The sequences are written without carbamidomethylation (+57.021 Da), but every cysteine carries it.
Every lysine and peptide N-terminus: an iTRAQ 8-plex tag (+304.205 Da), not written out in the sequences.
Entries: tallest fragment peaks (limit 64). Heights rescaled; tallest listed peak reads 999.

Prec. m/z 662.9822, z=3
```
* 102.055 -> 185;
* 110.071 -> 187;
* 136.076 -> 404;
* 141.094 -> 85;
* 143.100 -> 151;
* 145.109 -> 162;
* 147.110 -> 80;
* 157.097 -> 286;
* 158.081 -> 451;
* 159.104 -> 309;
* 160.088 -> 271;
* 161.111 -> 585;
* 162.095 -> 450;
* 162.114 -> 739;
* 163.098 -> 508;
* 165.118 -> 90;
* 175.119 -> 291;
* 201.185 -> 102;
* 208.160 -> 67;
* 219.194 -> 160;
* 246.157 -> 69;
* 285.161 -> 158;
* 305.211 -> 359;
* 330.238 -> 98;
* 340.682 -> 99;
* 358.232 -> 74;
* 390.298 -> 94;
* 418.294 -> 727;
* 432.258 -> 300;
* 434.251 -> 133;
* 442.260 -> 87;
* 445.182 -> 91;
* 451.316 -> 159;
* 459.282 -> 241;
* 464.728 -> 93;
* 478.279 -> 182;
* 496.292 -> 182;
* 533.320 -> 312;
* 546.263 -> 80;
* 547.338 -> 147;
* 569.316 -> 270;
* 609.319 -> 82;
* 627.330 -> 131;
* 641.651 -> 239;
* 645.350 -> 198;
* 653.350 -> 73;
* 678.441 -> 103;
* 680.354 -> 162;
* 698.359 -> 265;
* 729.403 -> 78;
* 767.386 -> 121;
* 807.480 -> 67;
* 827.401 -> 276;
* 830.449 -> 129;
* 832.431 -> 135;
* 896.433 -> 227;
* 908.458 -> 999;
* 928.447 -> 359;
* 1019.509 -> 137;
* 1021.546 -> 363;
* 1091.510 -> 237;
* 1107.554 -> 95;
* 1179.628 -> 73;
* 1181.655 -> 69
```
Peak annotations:
y1 +R 175.119
y2 +A 246.157
y4 +SV 432.258
y5 +H 569.316
y5++ 285.161
y6 +Q[Deamidated] 698.359
y7 +E 827.401
y8 +T 928.447
y8++ 464.728
y9 +Y 1091.510
y9++ 546.263
b1 +I 418.294
b2 +D 533.320
b3 +M[Oxidation] 680.354
b4 +S 767.386
b5 +E 896.433
b5-CH4SO 832.431
a1 390.298
precursor-CH4SO+++ 641.651
imm(E) 102.055
imm(H) 110.071
imm(Y) 136.076
intact tag 305.211
Putative peptide: IDM[Oxidation]SEYTEQ[Deamidated]HSVAR
How sure: 0.99
Competing matches: none in contention
Calculated mass: 1985.9307 Da
Intensity explained: 39%
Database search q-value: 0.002
Taxon: Phaeodactylum tricornutum
Residues whose order the peaks leave open: S11-V12

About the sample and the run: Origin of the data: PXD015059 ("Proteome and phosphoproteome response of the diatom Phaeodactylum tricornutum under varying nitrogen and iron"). This sample is of Phaeodactylum tricornutum origin. The peptides come from proteins digested with trypsin. Spectrometer: LTQ Orbitrap Velos.